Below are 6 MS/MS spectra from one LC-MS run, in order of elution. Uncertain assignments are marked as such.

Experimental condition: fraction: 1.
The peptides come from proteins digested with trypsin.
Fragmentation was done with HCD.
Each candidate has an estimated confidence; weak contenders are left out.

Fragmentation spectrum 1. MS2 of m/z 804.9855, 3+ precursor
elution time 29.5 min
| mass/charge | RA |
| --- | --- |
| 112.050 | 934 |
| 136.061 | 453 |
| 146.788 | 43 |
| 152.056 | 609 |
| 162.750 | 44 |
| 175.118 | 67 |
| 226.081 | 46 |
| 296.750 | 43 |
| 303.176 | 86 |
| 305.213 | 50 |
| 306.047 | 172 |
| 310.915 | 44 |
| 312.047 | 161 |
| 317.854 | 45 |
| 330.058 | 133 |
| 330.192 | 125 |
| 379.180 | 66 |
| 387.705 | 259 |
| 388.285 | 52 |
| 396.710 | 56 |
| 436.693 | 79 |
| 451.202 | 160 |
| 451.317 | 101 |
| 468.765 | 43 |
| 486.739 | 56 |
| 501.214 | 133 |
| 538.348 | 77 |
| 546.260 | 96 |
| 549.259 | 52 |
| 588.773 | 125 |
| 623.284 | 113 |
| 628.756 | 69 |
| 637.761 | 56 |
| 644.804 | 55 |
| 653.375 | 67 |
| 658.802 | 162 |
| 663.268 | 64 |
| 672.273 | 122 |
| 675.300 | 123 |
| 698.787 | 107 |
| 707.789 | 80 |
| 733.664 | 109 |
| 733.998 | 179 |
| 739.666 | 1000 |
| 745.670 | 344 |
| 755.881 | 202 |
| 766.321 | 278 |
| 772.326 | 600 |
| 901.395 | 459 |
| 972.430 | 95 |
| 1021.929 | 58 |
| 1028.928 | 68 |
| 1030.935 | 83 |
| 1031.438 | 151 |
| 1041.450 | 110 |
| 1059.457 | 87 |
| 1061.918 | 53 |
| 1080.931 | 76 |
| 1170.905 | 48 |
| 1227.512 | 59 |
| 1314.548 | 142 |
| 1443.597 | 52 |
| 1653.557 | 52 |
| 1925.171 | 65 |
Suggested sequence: (+304.21)-RES(+79.97)DESGES(+79.97)APEEGGEGAR
ID confidence: 0.95
Formula: C82[13C]7H144N26[15N]2O46P2; Theoretical neutral mass: 2411.9440 Da; Error: -3.9 ppm
Interpreted peaks: 175.118 y1; 303.176 y3; 305.213 cleaved tag; 330.192 b3-98^2; 379.180 b3^2; 387.705 b4-98^2; 436.693 b4^2; 451.202 y9^2; 501.214 b5^2; 546.260 y6; 588.773 b8-98^2; 628.756 b8-18^2; 637.761 b8^2; 672.273 b9-98^2; 675.300 y7; 707.789 b10-98^2; 772.326 prec-98^3; 901.395 y9; 972.430 y10; 1041.450 y11-98; 1227.512 y13-98; 1314.548 y14-98; 1443.597 y15-98

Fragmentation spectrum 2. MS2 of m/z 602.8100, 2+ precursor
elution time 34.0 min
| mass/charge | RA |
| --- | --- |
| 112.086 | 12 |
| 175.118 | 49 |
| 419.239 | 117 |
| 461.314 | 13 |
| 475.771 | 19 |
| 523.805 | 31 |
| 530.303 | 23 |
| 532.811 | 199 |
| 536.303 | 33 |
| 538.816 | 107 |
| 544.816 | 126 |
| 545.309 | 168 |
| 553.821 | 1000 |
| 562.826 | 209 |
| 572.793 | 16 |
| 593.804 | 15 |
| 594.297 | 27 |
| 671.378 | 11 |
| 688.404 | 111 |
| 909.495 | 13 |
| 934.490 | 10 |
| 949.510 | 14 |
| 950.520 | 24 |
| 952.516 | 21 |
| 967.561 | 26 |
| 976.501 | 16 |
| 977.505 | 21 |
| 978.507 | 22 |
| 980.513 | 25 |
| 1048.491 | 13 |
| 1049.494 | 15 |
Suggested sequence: no peptide assigned

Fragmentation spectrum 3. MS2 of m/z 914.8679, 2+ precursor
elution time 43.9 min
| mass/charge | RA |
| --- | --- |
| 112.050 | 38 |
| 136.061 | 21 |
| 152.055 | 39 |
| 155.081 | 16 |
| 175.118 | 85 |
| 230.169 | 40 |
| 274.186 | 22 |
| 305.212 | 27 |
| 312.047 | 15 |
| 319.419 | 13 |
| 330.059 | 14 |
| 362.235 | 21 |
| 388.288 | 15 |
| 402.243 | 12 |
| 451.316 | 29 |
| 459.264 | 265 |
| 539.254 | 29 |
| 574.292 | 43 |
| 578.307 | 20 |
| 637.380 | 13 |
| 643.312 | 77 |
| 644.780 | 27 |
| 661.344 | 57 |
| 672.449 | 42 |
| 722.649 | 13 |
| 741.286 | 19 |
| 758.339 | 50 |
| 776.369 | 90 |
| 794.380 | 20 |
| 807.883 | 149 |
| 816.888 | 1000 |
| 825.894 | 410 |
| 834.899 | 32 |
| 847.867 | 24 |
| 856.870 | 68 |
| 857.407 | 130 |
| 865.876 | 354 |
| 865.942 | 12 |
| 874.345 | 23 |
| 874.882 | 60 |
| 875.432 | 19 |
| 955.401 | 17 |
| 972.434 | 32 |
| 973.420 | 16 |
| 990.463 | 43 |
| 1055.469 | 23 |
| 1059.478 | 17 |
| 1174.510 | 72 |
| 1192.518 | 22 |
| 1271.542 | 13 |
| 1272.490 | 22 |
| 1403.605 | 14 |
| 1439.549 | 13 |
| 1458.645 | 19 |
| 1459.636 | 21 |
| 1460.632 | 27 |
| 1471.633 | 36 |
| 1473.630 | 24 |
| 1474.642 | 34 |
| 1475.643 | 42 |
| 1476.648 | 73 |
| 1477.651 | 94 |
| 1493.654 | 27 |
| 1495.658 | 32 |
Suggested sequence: (+304.21)-GSET(+79.97)DVDS(+79.97)DGGAVR
ID confidence: 0.95
Formula: C60[13C]7H112N18[15N]2O35P2; Theoretical neutral mass: 1827.7250 Da; Error: -2.0 ppm
Interpreted peaks: 175.118 y1; 274.186 y2; 305.212 cleaved tag; 362.235 b1; 402.243 y4; 459.264 y5; 574.292 y6; 578.307 b3; 643.312 y7-98; 661.344 b4-98; 741.286 y7; 758.339 y8-98; 776.369 b5-98; 857.407 y9-98; 865.876 prec-98^2; 874.345 b5; 875.432 b6-98; 972.434 y10-98; 973.420 b6; 990.463 b7-98; 1272.490 b9-98

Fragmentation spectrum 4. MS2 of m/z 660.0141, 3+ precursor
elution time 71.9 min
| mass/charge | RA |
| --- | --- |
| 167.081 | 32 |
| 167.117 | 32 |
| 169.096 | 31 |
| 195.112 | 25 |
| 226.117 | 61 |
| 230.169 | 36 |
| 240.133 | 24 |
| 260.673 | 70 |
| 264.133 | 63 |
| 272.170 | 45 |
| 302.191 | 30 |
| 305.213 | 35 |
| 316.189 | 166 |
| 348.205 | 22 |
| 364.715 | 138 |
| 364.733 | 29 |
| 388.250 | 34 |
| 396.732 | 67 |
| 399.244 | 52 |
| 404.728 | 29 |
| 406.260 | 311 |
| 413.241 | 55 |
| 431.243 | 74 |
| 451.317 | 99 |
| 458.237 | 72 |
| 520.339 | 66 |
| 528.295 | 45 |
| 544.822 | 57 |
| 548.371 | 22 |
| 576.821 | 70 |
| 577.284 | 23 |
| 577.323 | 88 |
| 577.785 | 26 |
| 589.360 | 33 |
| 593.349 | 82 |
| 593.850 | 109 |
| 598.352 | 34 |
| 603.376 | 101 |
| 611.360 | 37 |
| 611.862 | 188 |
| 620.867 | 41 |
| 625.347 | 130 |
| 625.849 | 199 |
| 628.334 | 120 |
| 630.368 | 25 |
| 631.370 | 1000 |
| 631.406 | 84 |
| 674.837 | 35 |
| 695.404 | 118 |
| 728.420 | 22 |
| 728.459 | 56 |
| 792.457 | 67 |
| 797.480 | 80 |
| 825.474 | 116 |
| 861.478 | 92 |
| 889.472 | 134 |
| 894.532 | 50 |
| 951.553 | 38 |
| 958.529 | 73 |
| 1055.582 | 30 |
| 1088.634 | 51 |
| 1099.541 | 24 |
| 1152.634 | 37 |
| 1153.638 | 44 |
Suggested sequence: (+304.21)-TPQPPPPS(+79.97)PPM(+15.99)K(+304.21)
ID confidence: 0.99
Formula: C74[13C]14H143N16[15N]4O26PS; Theoretical neutral mass: 1977.0292 Da; Error: -4.4 ppm
Interpreted peaks: 167.117 PP-28 internal; 195.112 PP internal; 226.117 PQ internal; 305.213 cleaved tag; 348.205 y3^2; 364.733 y4-64^2; 396.732 y4^2; 406.260 b1; 431.243 y5-98^2; 451.317 y1; 528.295 y7-98^2; 576.821 y8-98^2; 577.284 y7^2; 577.323 y8-98^2 isotope; 577.785 y7^2 isotope; 598.352 y2; 603.376 a3; 625.347 y9-98^2; 625.849 y9-98^2 isotope; 631.370 b3; 631.406 y3-64; 695.404 y3; 728.420 b4; 728.459 y4-64; 792.457 y4; 797.480 a5; 825.474 b5; 861.478 y5-98; 958.529 y6-98; 1055.582 y7-98; 1152.634 y8-98; 1153.638 y8-98 isotope

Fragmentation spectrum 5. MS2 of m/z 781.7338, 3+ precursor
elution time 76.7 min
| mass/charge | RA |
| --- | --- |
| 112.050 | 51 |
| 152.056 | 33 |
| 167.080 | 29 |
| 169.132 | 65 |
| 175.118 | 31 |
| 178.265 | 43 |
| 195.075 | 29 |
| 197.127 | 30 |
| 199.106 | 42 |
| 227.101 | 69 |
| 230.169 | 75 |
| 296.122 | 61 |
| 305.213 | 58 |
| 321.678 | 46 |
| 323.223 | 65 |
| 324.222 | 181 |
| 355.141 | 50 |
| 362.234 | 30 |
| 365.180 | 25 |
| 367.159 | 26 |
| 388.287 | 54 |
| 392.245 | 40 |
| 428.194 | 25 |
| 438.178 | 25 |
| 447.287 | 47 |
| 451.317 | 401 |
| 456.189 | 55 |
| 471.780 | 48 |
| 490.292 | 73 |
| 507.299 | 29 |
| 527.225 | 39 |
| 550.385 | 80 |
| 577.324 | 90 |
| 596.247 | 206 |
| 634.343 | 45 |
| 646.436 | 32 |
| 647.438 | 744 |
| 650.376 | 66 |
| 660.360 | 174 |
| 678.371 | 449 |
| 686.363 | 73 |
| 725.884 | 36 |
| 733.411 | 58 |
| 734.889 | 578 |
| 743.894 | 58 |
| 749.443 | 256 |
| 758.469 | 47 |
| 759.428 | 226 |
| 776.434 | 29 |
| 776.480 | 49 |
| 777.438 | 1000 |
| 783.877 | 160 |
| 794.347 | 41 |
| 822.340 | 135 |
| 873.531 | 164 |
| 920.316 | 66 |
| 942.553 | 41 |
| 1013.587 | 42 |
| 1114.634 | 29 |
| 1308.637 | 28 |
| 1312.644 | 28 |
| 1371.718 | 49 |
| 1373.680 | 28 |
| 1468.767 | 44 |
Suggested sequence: (+304.21)-GQSTVPPC(+57.02)TAS(+79.97)PEPVK(+304.21)
ID confidence: 0.99
Formula: C86[13C]14H166N21[15N]4O34PS; Theoretical neutral mass: 2342.1838 Da; Error: -1.8 ppm
Interpreted peaks: 169.132 VP-28 internal; 197.127 VP internal; 199.106 PE-28 internal; 227.101 PE internal; 305.213 cleaved tag; 324.222 y3^2; 355.141 PPC(+57.02) internal; 362.234 b1; 451.317 y1; 456.189 PPC(+57.02)T internal; 471.780 y6-98^2; 490.292 b2; 507.299 y7-98^2; 527.225 PPC(+57.02)TA internal; 550.385 y2; 577.324 b3; 647.438 y3; 650.376 a4; 660.360 b4-18; 678.371 b4; 686.363 y10-98^2; 734.889 y11-98^2; 749.443 a5; 758.469 y4-18; 759.428 b5-18; 776.480 y4; 777.438 b5; 783.877 y11^2; 873.531 y5; 942.553 y6-98; 1013.587 y7-98; 1114.634 y8-98; 1371.718 y10-98; 1468.767 y11-98

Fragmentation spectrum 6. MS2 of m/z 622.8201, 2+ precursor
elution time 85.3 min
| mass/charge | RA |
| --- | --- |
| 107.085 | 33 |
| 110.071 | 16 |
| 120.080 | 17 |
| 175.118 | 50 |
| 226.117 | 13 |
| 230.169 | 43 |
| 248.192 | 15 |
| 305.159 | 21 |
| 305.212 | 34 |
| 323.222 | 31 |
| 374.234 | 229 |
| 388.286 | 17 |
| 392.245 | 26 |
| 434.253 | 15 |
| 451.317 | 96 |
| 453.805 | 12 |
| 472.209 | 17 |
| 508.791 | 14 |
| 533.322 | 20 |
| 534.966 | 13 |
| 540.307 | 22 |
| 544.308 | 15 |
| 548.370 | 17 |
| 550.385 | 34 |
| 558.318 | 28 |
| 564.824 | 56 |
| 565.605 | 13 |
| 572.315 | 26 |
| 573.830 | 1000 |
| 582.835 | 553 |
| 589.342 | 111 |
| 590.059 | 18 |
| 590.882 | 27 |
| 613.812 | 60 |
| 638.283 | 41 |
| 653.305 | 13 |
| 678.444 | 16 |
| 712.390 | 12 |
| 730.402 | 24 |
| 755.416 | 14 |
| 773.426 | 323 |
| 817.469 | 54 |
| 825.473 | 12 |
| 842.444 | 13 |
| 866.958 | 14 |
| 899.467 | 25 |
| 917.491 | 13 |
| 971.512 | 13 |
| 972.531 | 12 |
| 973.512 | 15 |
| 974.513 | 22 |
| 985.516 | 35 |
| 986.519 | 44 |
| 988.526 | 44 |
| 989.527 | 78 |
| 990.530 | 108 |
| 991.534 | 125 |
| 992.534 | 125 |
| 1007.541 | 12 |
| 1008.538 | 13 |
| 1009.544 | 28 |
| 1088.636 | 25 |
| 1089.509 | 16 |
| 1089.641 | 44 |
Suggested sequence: (+304.21)-S(+79.97)PSPGLFR
ID confidence: 0.99
Formula: C47[13C]7H87N12[15N]2O17P; Theoretical neutral mass: 1243.6287 Da; Error: -2.4 ppm
Interpreted peaks: 120.080 immonium F; 175.118 y1; 305.159 y2-17; 305.212 cleaved tag; 472.209 b1; 558.318 b3-98; 572.315 y5-17; 573.830 prec-98^2; 589.342 y5; 613.812 prec-18^2; 638.283 b3-18; 712.390 b5-98; 755.416 y7-18; 773.426 y7; 825.473 b6-98; 972.531 b7-98